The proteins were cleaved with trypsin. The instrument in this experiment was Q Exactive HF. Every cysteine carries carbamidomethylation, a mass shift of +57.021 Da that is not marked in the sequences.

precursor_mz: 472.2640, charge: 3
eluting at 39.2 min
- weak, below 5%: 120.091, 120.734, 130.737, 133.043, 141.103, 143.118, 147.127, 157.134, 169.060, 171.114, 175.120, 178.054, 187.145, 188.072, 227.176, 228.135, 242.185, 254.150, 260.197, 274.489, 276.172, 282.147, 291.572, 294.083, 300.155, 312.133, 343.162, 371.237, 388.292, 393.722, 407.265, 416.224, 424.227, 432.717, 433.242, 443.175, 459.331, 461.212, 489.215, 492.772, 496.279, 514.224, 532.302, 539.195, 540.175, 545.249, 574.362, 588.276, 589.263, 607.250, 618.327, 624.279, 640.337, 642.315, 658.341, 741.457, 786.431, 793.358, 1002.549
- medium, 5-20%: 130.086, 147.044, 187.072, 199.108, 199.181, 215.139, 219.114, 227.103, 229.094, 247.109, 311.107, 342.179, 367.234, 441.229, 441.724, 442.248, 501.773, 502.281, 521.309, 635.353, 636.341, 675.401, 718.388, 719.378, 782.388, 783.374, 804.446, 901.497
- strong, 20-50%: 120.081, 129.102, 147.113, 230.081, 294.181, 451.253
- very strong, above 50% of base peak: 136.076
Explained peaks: 147.113 y1 +K; 260.197 y2 +L; 388.292 y3 +K; 459.331 y4 +A; 574.362 y5 +D; 675.401 y6 +T; 804.446 y7 +E; 901.497 y8 +P; 451.253 y8++; 1002.549 y9 +T; 501.773 y9++; 187.072 b2 +EG; 300.155 b3 +L; 129.102 y1-H2O; 130.086 y1-NH3; 242.185 y2-H2O; 786.431 y7-H2O; 393.722 y7-H2O++; 442.248 y8-H2O++; 492.772 y9-H2O++; 169.060 b2-H2O; 282.147 b3-H2O; 496.279 b5-H2O; 443.175 int(PETD); 642.315 int(PETDAK)
Sequence: EGLITPETDAKLK
Posterior probability: 99%
Could also be: none close
Chemical formula: C62H107N15O22
Precursor error: -0.9 ppm
Matched intensity: 31%
Bond coverage: 11 of 12
Looks chimeric with: YM[Oxidation]NNIFK [z=2] - 294.181 y2; 311.107 b2; 407.265 y3; 521.309 y4; 539.195 b4; 635.353 y5; 782.388 y6